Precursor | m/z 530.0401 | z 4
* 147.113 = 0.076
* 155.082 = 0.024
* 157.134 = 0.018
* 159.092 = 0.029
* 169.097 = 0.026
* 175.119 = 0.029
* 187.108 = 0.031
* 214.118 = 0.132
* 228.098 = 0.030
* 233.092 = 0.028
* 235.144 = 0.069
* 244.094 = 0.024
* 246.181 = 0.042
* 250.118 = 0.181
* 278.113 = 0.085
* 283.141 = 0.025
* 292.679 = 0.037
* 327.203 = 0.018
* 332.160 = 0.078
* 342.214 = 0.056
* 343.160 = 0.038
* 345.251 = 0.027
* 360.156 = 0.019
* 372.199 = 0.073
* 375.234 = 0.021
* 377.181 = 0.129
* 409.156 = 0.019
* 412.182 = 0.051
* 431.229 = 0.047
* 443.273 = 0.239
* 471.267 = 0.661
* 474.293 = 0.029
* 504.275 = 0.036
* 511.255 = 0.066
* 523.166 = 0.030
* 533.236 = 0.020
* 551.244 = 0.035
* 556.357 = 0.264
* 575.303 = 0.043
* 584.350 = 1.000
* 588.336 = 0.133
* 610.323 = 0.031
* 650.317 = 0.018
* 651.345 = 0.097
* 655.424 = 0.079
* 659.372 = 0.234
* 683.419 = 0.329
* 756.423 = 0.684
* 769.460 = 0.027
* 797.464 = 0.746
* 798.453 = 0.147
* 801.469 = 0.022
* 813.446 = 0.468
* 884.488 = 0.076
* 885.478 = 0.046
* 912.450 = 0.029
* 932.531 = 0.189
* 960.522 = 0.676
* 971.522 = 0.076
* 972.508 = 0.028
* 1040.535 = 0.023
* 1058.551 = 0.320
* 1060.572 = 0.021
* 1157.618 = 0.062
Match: RGASVIVNYVSSAGPANEVVK
Posterior probability: 0.99
Runners-up: none in contention
Calculated mass: 2116.1277 Da | Matched intensity: 89% | Backbone bonds with an ion: 17 of 20 | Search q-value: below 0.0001 | From protein: Putative tetrahydroxynaphthalene reductase (teh, A7DWM4) | Measured neutral mass: 2116.131 Da | Residues whose order the peaks leave open: R1-S4
Annotation:
- y1, 147.113
- internal GP, 155.082
- internal PA, 169.097
- internal SV, 187.108
- internal VN, 214.118
- internal NE, 244.094
- y2, 246.181
- internal NY-CO, 250.118
- internal NY, 278.113
- internal PAN, 283.141
- b6 2+, 292.679
- internal IVN, 327.203
- b7 2+, 342.214
- internal NEV, 343.160
- y3, 345.251
- b4, 372.199
- internal VNY, 377.181
- internal PANE, 412.182
- a5, 443.273
- b5, 471.267
- y4, 474.293
- internal PANEV, 511.255
- a6, 556.357
- b6, 584.350
- y5, 588.336
- internal PANEVV, 610.323
- a7, 655.424
- y6, 659.372
- b7, 683.419
- y7, 756.423
- b8, 797.464
- y8, 813.446
- y9, 884.488
- a9, 932.531
- b9, 960.522
- y10, 971.522
- y20-NH3 2+, 972.508
- y11-H2O, 1040.535
- y11, 1058.551
- y12, 1157.618

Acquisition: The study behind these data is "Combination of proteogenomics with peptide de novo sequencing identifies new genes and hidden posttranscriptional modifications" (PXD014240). The sample originates from Sordaria macrospora. Sample details: strain: R19027 (wild type); genotype: wild type; genome: PRJNA391581; material: mycelium; time: 7 days; medium: BMM liquid medium; method: trypsin digestion, pH 8. The digestion used trypsin.